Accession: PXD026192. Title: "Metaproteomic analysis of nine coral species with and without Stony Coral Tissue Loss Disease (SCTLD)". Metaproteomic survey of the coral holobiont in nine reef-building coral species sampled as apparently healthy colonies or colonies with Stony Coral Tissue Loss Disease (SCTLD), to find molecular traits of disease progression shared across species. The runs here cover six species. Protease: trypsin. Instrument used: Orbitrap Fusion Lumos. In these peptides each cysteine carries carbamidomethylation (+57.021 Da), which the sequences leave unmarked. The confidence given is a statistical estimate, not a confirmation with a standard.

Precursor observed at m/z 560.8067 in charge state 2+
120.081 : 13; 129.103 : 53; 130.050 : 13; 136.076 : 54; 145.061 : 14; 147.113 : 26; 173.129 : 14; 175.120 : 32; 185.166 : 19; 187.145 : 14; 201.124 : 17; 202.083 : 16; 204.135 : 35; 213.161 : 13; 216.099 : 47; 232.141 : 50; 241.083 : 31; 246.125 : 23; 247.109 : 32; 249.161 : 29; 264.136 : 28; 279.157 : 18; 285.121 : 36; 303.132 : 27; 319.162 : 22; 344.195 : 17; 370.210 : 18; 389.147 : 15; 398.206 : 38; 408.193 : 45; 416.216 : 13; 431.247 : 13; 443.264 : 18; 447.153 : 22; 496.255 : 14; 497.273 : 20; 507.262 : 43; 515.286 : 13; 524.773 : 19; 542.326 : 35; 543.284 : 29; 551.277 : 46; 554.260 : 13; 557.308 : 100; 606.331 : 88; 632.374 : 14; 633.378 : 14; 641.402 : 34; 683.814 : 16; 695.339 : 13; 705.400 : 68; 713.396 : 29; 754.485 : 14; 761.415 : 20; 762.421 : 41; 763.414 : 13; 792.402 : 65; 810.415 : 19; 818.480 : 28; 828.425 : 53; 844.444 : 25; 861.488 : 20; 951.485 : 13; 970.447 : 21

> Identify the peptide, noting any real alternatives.
* SGGTLVVVGM(ox)GK (99%)

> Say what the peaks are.
129.103 → y1-18
145.061 → b2
147.113 → y1
202.083 → b3
204.135 → y2
216.099 → internal-GGT
285.121 → b4-18
303.132 → b4
344.195 → y4-64
398.206 → b5-18
408.193 → y4
416.216 → b5
443.264 → y5-64
497.273 → b6-18
507.262 → y5
515.286 → b6
606.331 → y6
641.402 → y7-64
705.400 → y7
754.485 → y8-64
818.480 → y8

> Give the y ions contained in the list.
y1, y2, y4, y5, y6, y7 and y8.